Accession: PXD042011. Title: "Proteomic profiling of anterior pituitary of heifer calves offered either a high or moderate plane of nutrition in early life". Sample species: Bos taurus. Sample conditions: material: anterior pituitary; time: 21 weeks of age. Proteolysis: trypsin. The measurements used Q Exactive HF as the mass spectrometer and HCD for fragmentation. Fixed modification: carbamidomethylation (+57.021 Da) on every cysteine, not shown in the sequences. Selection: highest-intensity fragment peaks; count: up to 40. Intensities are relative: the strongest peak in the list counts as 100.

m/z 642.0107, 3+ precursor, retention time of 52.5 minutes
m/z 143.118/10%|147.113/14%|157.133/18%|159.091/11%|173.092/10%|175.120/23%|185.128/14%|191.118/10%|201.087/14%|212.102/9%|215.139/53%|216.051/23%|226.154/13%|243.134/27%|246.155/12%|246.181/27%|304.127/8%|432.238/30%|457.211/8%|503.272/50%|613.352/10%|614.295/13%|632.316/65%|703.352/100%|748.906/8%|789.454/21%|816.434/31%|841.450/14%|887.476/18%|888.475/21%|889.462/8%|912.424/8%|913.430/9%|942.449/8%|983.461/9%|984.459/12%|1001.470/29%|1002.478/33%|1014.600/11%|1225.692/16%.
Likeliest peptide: LEGQGDVPNPKPFIADVK - 90%
Mods: none
Formula: C87H138N22O27
Calculated monoisotopic mass: 1923.0102 Da
Precursor mass error: +0.0 ppm
Intensity explained: 25%
Bond coverage: 7 of 17
Species: Bos taurus
Measured neutral mass: 1923.010 Da
Stretches of unproven order: L1-E2, G3-Q4, G5-V7, P8-N9, P10-K11, P12-D16
Peak identities: 215.139 -> a2, 243.134 -> b2, 246.181 -> y2, 789.454 -> y7, 1225.692 -> y11, 841.450 -> y16^2, 147.113 -> y1, 1014.600 -> y9, 613.352 -> y11^2, 889.462 -> b17^2, 748.906 -> y14^2